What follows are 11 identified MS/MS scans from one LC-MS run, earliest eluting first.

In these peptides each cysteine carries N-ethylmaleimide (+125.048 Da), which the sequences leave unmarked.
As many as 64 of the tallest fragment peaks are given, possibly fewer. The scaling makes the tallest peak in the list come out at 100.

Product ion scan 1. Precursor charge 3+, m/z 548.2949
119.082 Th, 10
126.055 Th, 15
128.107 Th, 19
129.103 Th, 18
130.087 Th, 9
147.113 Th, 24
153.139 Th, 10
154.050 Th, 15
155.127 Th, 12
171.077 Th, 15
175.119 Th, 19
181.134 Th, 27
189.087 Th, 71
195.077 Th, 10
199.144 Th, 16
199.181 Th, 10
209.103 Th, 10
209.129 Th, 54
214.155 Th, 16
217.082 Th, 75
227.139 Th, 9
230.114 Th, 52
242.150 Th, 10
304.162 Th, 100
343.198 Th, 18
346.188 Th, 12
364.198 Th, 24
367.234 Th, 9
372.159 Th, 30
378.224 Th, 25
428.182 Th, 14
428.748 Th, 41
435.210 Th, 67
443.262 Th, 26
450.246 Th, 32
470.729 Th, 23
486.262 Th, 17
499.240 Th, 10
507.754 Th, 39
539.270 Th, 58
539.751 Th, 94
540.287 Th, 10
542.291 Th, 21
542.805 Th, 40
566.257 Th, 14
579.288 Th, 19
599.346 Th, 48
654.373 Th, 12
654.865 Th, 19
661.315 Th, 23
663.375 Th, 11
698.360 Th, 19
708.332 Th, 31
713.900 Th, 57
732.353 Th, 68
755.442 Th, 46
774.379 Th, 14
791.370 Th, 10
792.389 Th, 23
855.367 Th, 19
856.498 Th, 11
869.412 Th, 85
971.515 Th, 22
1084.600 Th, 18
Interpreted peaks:
129.10 y_1-H2O
130.09 y_1-NH3
147.11 y_1
189.09 a_2
217.08 b_2
343.20 int. TQI
378.22 y_7(2+)
428.18 b_4-H2O
428.75 y_8(2+)
443.26 y_4
486.26 y_9(2+)
542.29 prec-H2O(3+)
542.81 y_10(2+)
599.35 y_11(2+)
654.37 y_12-H2O(2+)
654.87 y_12-NH3(2+)
663.38 y_12(2+)
713.90 y_13(2+)
755.44 y_7
971.52 y_9
1084.60 y_10
ID: SETQILDTPSKPAQK
Confidence in the match: confident
Modifications: none
Precursor error: +3.3 ppm
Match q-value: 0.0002
Precursor neutral mass: 1641.863 Da

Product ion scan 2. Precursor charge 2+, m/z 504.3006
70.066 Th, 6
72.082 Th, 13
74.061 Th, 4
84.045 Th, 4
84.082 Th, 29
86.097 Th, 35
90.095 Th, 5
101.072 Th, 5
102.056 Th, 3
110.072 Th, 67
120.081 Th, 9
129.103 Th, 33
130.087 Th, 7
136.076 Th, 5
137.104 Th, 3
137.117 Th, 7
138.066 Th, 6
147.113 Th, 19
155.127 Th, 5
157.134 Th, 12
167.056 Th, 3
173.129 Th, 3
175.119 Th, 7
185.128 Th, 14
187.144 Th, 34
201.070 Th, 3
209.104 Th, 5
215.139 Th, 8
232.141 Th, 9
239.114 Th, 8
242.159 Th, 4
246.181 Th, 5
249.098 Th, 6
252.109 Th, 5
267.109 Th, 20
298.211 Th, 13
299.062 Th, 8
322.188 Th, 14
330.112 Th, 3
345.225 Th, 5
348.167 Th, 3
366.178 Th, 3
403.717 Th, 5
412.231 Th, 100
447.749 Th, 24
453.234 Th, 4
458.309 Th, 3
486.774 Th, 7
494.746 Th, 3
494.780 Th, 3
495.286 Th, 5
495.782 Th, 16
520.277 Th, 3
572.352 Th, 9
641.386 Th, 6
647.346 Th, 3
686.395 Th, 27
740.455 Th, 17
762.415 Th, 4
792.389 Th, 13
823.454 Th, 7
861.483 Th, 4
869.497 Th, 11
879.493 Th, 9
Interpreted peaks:
72.08 immonium V
74.06 immonium T
84.08 immonium K-NH3
86.10 immonium L/I
120.08 immonium F
129.10 y_1-H2O
130.09 y_1-NH3
147.11 y_1
246.18 y_2
495.78 prec-NH3(2+)
762.42 b_8
861.48 b_9
879.49 y_9
ID: KGASITGFVK
Confidence in the match: fairly confident
Modifications: none
Precursor error: +5.5 ppm
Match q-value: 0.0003
Protein match: Signal recognition particle subunit SRP68 (Srp68, Q9VSS2)
Protein positions: 584-593
Precursor neutral mass: 1006.587 Da

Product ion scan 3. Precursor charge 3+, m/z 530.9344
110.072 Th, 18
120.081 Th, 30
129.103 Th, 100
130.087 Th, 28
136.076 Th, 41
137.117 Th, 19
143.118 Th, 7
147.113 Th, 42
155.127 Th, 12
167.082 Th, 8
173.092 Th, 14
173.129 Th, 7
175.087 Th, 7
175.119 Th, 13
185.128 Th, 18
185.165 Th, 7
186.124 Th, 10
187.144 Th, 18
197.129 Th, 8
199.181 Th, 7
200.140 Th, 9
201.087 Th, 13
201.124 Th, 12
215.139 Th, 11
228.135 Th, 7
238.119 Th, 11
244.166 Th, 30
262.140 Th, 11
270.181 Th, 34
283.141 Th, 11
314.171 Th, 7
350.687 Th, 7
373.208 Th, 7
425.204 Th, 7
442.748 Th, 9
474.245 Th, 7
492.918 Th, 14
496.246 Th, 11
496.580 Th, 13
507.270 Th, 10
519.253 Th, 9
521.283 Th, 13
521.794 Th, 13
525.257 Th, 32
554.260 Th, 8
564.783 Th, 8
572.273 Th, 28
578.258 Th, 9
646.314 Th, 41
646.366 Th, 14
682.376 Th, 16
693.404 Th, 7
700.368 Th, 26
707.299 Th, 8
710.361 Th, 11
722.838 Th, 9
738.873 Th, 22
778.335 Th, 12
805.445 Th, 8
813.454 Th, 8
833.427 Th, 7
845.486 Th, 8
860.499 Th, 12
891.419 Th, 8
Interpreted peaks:
120.08 immonium F
129.10 y_1-H2O
130.09 y_1-NH3
136.08 immonium Y
147.11 y_1
173.09 int. EA-CO
185.13 int. AI
186.12 int. GK
201.09 int. EA
262.14 y_2
283.14 b_3-NH3
314.17 int. EAI
350.69 y_5(2+)
425.20 y_3
442.75 y_7(2+)
492.92 y_12(3+)
507.27 y_8(2+)
525.26 prec-NH3(3+)
554.26 y_4-H2O
564.78 y_9(2+)
572.27 y_4
578.26 b_5
646.31 y_10(2+)
700.37 y_5
707.30 b_6
710.36 y_11(2+)
722.84 b_12(2+)
738.87 y_12(2+)
778.34 b_7
813.45 y_6
891.42 b_8
ID: NGKYDEAIKFYDK
Confidence in the match: confident
Modifications: none
Precursor error: +5.5 ppm
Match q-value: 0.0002
Protein match: RE66761p (Tom70, Q8MT29)
Protein positions: 103-115
Precursor neutral mass: 1589.781 Da

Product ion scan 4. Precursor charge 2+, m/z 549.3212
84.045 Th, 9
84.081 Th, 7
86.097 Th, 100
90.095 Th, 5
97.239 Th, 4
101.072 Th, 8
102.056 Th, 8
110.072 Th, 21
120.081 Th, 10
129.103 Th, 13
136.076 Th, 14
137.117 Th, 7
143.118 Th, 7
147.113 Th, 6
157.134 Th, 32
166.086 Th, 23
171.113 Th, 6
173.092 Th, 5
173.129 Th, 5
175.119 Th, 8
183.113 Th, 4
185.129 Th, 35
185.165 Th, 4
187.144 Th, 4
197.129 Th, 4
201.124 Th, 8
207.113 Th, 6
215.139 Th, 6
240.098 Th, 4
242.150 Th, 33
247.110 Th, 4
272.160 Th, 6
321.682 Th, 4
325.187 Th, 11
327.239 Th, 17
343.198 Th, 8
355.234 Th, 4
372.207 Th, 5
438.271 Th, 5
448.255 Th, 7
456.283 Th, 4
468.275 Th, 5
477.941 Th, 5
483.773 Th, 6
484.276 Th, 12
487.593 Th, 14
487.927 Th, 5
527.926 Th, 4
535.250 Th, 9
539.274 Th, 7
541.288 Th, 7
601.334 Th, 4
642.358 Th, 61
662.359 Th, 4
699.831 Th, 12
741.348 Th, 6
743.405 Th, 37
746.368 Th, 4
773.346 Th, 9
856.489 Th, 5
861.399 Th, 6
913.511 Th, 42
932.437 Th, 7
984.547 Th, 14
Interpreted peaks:
84.05 immonium E-H2O
86.10 immonium L/I
101.07 immonium Q
102.06 immonium E
143.12 int. GL-CO
157.13 a_2
171.11 int. GL
175.12 y_1
185.13 b_2
187.14 int. LT-CO
197.13 int. LT-H2O
215.14 int. LT
242.15 b_3
272.16 int. GLT
321.68 y_5(2+)
327.24 a_4
343.20 int. AGLT
355.23 b_4
372.21 y_6(2+)
438.27 b_5-H2O
448.26 y_8-H2O(2+)
456.28 b_5
483.77 y_9-H2O(2+)
642.36 y_5
743.41 y_6
856.49 y_7
913.51 y_8
984.55 y_9
ID: IAGLTPEQIR
Confidence in the match: confident
Modifications: none
Precursor error: +3.4 ppm
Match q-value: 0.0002
Precursor neutral mass: 1096.628 Da

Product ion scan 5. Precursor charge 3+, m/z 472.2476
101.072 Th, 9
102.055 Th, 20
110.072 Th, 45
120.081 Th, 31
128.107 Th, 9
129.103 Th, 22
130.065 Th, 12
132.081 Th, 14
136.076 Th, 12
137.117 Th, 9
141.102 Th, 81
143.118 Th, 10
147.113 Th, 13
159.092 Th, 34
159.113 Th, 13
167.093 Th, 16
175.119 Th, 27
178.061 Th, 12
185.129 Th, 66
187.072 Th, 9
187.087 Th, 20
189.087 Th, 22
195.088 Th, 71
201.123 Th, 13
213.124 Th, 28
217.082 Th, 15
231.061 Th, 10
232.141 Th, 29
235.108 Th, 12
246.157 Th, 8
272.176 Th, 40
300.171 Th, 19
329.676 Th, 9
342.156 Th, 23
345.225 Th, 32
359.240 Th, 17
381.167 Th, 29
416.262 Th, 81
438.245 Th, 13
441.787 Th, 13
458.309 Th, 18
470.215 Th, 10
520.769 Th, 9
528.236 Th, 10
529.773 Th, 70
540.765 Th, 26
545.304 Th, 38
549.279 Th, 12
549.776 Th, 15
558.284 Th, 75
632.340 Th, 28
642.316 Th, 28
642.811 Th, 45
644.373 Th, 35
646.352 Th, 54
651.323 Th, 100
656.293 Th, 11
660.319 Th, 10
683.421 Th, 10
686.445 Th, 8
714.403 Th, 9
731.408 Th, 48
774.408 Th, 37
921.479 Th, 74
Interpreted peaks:
101.07 immonium Q
102.06 immonium E
110.07 immonium H
120.08 immonium F
159.09 immonium W
167.09 int. GH-CO
175.12 y_1
185.13 int. AL
195.09 int. GH
232.14 y_2
272.18 a_2
300.17 b_2
342.16 int. GHF
345.23 y_3
381.17 int. WGH
416.26 y_4
470.22 int. GHFQ
520.77 y_9-H2O(2+)
528.24 int. WGHF
529.77 y_9(2+)
545.30 y_5
549.28 y_10-H2O(2+)
549.78 y_10-NH3(2+)
558.28 y_10(2+)
642.32 y_11-H2O(2+)
642.81 y_11-NH3(2+)
646.35 y_6
651.32 y_11(2+)
774.41 y_7
921.48 y_8
ID: LWGHFQTEALGR
Confidence in the match: confident
Modifications: none
Precursor error: +4.0 ppm
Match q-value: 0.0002
Protein match: beta-N-acetylhexosaminidase (Hexo1, Q0E8H9)
Protein positions: 403-414
Precursor neutral mass: 1413.721 Da

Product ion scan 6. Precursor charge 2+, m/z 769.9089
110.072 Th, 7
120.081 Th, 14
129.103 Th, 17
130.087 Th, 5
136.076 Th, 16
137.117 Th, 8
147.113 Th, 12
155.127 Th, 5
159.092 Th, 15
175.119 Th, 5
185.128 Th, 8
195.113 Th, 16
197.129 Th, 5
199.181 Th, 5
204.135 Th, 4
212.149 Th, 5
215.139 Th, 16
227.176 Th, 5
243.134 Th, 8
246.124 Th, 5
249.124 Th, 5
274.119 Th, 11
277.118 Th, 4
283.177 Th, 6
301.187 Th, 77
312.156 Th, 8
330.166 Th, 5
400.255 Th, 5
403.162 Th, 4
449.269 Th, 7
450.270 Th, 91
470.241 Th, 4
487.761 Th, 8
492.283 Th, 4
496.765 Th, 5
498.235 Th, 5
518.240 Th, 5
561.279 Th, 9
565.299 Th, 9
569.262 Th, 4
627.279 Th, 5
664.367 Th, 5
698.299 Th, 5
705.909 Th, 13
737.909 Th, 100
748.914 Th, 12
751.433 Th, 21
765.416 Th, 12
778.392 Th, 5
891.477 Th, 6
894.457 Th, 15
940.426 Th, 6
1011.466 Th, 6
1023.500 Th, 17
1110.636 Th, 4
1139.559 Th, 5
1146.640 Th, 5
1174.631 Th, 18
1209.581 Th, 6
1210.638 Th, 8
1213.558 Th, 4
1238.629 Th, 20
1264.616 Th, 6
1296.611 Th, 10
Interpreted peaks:
120.08 immonium F
129.10 y_1-H2O
130.09 y_1-NH3
147.11 y_1
204.14 y_2
283.18 y_3-H2O
301.19 y_3
400.26 y_4
487.76 b_8-H2O(2+)
496.77 b_8(2+)
518.24 b_4
561.28 b_9-H2O(2+)
737.91 prec-CH4SO(2+)
778.39 b_6
891.48 b_7
1139.56 b_9
1174.63 b_10-CH4SO
1210.64 a_10
1238.63 b_10
ID: RM[Oxidation]VDFLLTM[Oxidation]VPGK
Confidence in the match: confident
Modifications: oxidation on M2 and oxidation on M9
Precursor error: +2.3 ppm
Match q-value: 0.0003
Protein match: 60S ribosomal export protein NMD3 (Nmd3, Q9UB80)
Protein positions: 216-228
Precursor neutral mass: 1537.803 Da

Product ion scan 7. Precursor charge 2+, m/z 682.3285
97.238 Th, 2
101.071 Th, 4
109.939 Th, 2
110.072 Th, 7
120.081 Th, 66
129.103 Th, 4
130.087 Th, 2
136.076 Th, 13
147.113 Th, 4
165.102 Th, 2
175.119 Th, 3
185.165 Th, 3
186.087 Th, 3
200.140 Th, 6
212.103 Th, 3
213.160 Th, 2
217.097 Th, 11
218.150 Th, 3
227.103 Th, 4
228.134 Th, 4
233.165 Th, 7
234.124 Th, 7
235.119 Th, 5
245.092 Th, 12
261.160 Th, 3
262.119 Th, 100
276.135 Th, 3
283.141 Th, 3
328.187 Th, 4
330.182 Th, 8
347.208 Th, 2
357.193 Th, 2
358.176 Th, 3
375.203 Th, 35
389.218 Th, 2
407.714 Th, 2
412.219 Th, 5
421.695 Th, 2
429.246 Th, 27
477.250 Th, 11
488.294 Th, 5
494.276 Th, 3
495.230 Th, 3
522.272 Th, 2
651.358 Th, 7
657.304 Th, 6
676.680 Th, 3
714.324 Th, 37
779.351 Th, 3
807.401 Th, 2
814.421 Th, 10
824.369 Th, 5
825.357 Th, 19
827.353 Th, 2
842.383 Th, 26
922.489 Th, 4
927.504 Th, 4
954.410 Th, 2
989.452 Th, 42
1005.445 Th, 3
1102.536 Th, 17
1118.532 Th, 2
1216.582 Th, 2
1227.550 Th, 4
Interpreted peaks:
101.07 immonium Q
120.08 immonium F
129.10 y_1-H2O
130.09 y_1-NH3
147.11 y_1
186.09 int. QG
200.14 y_2-H2O
212.10 int. PN
218.15 y_2
228.13 int. NL
233.17 int. LF-CO
234.12 a_2
245.09 b_2-NH3
261.16 int. LF
262.12 b_2
276.14 int. FQ
283.14 int. PNA
347.21 a_3
357.19 b_3-H2O
358.18 b_3-NH3
375.20 b_3
389.22 int. LFQ
412.22 y_4-NH3
421.70 y_7(2+)
429.25 y_4
494.28 a_4
495.23 y_8(2+)
522.27 b_4
657.30 y_5
714.32 y_6
825.36 y_7-NH3
842.38 y_7
989.45 y_8
1102.54 y_9
1216.58 y_10
ID: FNLFQGCPNAK
Confidence in the match: confident
Modifications: only the fixed ones
Precursor error: +2.5 ppm
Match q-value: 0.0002
Protein match: T-complex protein 1 subunit eta (CCT7, Q9VHL2)
Protein positions: 357-367
Precursor neutral mass: 1362.642 Da

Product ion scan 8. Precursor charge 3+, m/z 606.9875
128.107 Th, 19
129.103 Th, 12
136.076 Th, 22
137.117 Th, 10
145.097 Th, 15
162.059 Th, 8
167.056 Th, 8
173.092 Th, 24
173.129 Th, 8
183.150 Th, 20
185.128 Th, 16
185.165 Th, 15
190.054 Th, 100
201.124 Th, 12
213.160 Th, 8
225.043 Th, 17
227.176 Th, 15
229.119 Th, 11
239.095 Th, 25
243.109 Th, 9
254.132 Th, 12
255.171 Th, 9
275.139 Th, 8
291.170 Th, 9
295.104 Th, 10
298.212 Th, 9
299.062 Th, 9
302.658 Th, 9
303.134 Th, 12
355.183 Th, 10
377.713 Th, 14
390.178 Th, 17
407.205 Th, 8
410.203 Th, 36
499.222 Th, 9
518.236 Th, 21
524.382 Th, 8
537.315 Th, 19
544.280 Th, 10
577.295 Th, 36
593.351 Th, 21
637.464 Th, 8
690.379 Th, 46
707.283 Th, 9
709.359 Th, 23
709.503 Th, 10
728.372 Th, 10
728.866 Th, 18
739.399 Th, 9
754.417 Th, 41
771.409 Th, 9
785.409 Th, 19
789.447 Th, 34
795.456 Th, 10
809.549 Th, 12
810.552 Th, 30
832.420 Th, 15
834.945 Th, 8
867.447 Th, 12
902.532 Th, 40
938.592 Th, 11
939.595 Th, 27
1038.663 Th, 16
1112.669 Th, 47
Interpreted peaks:
129.10 y_1-H2O
162.06 a_1
173.09 y_3-NH3(2+)
190.05 b_1
243.11 int. GGQ
390.18 int. FGGQ
577.30 y_5
690.38 y_6
707.28 b_6
789.45 y_7
902.53 y_8
1112.67 y_10
ID: [Acetyl]-M[Oxidation]FGGQQPILVLSQNTK
Confidence in the match: fairly confident
Modifications: acetylation on the N-terminus and oxidation on M1
Precursor error: +3.3 ppm
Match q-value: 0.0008
Protein match: T-complex protein 1 subunit gamma (CCT3, P48605)
Protein positions: 1-16
Precursor neutral mass: 1817.941 Da

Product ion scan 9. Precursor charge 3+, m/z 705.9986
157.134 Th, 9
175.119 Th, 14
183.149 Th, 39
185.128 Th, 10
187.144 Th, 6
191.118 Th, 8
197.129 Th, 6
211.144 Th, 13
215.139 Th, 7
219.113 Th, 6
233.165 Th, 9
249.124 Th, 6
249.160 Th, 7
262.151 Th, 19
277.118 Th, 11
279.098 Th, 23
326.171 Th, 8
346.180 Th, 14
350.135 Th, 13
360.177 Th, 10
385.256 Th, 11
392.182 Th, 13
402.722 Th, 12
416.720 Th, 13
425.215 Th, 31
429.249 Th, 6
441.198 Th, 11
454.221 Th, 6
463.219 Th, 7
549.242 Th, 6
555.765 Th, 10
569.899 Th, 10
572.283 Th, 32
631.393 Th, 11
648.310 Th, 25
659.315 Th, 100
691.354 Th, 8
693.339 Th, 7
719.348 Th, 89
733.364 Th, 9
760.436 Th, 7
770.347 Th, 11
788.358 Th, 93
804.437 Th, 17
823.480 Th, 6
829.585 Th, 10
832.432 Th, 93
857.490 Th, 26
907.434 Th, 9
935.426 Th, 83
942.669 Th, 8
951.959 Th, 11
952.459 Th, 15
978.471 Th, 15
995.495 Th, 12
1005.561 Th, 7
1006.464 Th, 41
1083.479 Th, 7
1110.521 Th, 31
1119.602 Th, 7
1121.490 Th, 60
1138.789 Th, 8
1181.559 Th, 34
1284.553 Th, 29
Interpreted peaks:
157.13 int. AL-CO
175.12 y_1
185.13 int. AL
191.12 int. AF-CO
219.11 int. AF
249.12 int. FE-CO
262.15 y_2
277.12 int. FE
279.10 int. YD
350.14 int. YDA
360.18 b_7(2+)
392.18 int. LYD
416.72 b_8(2+)
425.22 y_3
463.22 int. ALYD
549.24 b_5
555.77 b_10(2+)
572.28 y_4
648.31 b_6
659.32 y_5
691.35 a_7
719.35 b_7
770.35 y_6-H2O
788.36 y_6
804.44 a_8
832.43 b_8
935.43 y_7
978.47 b_9-NH3
995.50 b_9
1006.46 y_8
1110.52 b_10
1121.49 y_9
1181.56 b_11
1284.55 y_10
ID: GRDGYVALYDAFESFYSR
Confidence in the match: confident
Modifications: none
Precursor error: +2.0 ppm
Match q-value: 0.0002
Protein match: serine C-palmitoyltransferase (lace, Q9U912)
Protein positions: 153-170
Precursor neutral mass: 2114.974 Da

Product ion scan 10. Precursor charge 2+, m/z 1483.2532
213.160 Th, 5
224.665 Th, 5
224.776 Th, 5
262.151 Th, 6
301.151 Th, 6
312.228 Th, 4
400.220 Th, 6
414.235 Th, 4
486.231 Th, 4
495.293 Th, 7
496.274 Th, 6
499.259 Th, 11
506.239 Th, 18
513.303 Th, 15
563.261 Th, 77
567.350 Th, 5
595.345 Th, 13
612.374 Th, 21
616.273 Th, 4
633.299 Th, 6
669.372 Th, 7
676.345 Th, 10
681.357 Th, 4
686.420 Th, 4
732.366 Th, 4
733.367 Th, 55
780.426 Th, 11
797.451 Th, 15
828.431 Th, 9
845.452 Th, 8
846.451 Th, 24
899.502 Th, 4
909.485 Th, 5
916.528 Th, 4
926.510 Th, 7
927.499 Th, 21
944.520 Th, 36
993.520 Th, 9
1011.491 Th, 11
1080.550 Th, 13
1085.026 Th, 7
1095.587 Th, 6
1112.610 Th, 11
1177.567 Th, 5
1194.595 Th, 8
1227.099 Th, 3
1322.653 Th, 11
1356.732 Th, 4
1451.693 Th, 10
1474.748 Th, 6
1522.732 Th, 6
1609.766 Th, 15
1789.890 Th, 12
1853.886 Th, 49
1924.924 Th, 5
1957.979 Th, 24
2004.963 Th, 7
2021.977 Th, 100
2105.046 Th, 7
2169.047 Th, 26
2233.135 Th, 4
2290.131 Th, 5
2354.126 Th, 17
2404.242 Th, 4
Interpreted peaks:
213.16 b_2
262.15 y_2
301.15 int. VSN
312.23 b_3
400.22 int. VVSN
495.29 b_5-H2O
496.27 b_5-NH3
499.26 y_5-CH4SO
506.24 y_4
513.30 b_5
563.26 y_5
595.35 b_6-NH3
612.37 b_6
669.37 y_7-CH4SO
676.35 y_6
733.37 y_7
780.43 b_8-NH3
797.45 b_8
846.45 y_8
916.53 a_9
926.51 b_9-H2O
927.50 b_9-NH3
944.52 b_9
993.52 y_9
1011.49 y_19(2+)
1080.55 y_10
1085.03 y_20(2+)
1095.59 b_11-NH3
1112.61 b_11
1177.57 y_22(2+)
1194.60 y_11
1227.10 y_23(2+)
1322.65 y_12
1356.73 b_13
1451.69 y_13
1474.75 prec-NH3(2+)
1522.73 y_14
1609.77 y_15
1789.89 y_17-CH4SO
1853.89 y_17
1924.92 y_18
1957.98 y_19-CH4SO
2004.96 y_19-NH3
2021.98 y_19
2105.05 y_20-CH4SO
2169.05 y_20
2233.14 b_21
2290.13 y_22-CH4SO
2354.13 y_22
ID: LVVSNVGQFPAPFSAEQNSFLGLGPM[Oxidation]SR
Confidence in the match: confident
Modifications: oxidation on M26
Precursor error: +3.9 ppm
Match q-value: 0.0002
Protein match: LD05247p (Dmel\CG8839, Q7K2E1)
Protein positions: 245-272
Precursor neutral mass: 2964.492 Da

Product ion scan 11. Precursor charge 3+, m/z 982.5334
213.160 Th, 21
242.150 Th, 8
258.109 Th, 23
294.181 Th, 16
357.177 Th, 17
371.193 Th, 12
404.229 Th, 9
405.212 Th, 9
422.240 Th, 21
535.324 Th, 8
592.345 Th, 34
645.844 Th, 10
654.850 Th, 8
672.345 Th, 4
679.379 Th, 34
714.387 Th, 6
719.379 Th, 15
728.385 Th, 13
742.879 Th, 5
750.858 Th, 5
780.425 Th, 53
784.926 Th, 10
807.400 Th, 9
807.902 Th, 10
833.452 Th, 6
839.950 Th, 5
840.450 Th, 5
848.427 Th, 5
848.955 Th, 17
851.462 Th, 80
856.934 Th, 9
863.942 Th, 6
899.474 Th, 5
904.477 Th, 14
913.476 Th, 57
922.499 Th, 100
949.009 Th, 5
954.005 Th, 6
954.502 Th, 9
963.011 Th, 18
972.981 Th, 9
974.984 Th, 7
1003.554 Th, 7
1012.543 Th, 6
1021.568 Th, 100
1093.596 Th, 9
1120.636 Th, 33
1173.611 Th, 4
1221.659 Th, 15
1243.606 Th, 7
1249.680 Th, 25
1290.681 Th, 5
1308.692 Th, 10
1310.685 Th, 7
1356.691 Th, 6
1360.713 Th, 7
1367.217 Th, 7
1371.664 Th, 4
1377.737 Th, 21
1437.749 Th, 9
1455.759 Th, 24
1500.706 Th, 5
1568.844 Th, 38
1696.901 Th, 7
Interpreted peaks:
213.16 b_2
242.15 int. IQ
258.11 int. QE
294.18 y_2
357.18 int. QEV
371.19 int. IQE
404.23 y_3-H2O
405.21 y_3-NH3
422.24 y_3
535.32 y_4
592.35 y_5
645.84 b_13-H2O(2+)
654.85 b_13(2+)
679.38 y_6
719.38 b_14-H2O(2+)
728.39 b_14(2+)
780.43 y_7
784.93 b_15(2+)
833.45 y_8-H2O
839.95 b_16-H2O(2+)
840.45 b_16-H2O(2+)+i
848.96 b_16(2+)
851.46 y_8
913.48 b_17(2+)
922.50 y_9
954.01 b_18-H2O(2+)
954.50 b_18-NH3(2+)
963.01 b_18(2+)
1003.55 y_10-H2O
1012.54 b_19(2+)
1021.57 y_10
1093.60 b_11
1120.64 y_11
1221.66 b_12
1249.68 y_12
1290.68 b_13-H2O
1308.69 b_13
1360.71 y_13-NH3
1367.22 y_26(2+)
1377.74 y_13
1437.75 b_14-H2O
1455.76 b_14
1568.84 b_15
1696.90 b_16
ID: VILGGTTIHNSQSFIQEVVAATSGIQFK
Confidence in the match: confident
Modifications: none
Precursor error: +4.3 ppm
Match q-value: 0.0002
Protein match: Vacuolar protein sorting-associated protein 45 (Vps45, Q9VHB5)
Protein positions: 533-560
Precursor neutral mass: 2944.578 Da

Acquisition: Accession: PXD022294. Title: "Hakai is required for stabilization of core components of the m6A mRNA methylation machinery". Sample organism: Drosophila melanogaster. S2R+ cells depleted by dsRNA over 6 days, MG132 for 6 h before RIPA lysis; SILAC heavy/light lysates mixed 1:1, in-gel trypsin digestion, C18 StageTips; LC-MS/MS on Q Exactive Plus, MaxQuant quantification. The sample: strain: S2R+; material: cells; silac mix: Hakai knockdown (heavy) vs lacZ control knockdown (light), forward. The peptides come from proteins digested with trypsin. Spectra from Q Exactive Plus, fragmentation method HCD.